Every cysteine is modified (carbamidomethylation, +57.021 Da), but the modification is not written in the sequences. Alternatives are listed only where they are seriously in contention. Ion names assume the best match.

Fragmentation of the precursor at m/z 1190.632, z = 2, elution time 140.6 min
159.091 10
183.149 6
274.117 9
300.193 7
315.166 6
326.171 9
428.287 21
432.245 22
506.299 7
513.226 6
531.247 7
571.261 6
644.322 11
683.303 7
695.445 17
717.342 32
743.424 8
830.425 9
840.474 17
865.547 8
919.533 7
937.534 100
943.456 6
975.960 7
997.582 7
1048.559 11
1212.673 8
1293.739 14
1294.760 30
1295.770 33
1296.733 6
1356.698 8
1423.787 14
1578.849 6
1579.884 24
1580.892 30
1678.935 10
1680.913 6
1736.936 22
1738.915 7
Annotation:
717.34: y6+
830.43: y7+ +L
1356.70: y12+
1736.94: y16+
531.25: b5+
644.32: b6+ +I
513.23: b5-H2O+
Interpretation: TDLSNIPGLLAIDQVLPEESQK
How sure: toss-up
Observed mass: 2379.249 Da
Further peaks fit a co-eluting peptide: IVSWSQVGVEPSIMGIGPIPAIK (2+), giving b3+ 300.19, y4+ 428.29, y7+ 695.45, y9+ 865.55

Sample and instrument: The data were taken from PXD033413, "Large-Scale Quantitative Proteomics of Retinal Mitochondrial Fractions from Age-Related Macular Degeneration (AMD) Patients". The sample was prepared from Homo sapiens. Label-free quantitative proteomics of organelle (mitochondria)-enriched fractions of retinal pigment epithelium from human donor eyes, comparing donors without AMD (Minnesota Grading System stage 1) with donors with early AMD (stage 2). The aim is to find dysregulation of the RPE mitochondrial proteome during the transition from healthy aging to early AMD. Sample details: material: retinal pigment epithelium, organelle-enriched fraction; clinical group: no AMD (Minnesota Grading System stage 1). Cleavage enzyme: trypsin. Acquisition instrument: Orbitrap Fusion Lumos.